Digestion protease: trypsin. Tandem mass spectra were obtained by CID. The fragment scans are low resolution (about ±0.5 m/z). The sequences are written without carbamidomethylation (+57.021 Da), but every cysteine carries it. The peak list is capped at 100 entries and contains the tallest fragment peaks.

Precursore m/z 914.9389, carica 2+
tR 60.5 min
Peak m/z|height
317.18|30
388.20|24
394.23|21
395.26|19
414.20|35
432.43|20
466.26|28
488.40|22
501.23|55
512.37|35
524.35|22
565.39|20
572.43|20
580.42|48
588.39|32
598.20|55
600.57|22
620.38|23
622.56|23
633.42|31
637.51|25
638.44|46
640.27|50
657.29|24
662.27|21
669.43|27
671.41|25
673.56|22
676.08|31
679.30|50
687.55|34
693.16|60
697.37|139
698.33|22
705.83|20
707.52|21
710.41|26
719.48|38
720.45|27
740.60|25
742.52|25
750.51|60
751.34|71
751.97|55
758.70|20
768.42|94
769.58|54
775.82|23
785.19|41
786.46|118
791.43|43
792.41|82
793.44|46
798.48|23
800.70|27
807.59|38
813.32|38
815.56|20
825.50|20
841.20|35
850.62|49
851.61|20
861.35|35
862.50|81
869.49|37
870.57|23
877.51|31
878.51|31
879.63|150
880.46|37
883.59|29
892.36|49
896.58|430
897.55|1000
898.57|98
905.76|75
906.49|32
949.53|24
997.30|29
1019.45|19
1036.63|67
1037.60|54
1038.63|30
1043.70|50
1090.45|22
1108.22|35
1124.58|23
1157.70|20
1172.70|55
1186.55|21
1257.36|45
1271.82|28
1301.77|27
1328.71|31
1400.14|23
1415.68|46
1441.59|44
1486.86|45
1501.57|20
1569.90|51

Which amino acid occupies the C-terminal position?
Leucine or isoleucine (L/I).

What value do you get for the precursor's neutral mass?
The m/z less the proton mass (1.00728), all multiplied by 2, is 1827.863 Da.

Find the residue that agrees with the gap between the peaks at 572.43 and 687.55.
The separation is 115.12, consistent with aspartate (D) at residue mass 115.03.

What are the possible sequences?
  NEVANEENNQDALQKL 99%

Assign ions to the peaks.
{"572.43": "y5", "687.55": "y6 +D", "815.56": "y7 +Q", "1043.70": "y9 +NN", "1172.70": "y10 +E", "1301.77": "y11 +E", "1486.86": "y13 +AN", "786.46": "b7", "1328.71": "b12", "1569.90": "b14 +LQ", "640.27": "b6-NH3", "768.42": "b7-H2O", "1124.58": "b10-H2O", "769.58": "b7-H2O iso1"}

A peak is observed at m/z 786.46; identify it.
That's b7 at m/z 786.46, in other words the first 7 residues (NEVANEE), charge 1+.

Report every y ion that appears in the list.
y5, y6, y7, y9, y10, y11 and y13.

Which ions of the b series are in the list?
b7, b12 and b14.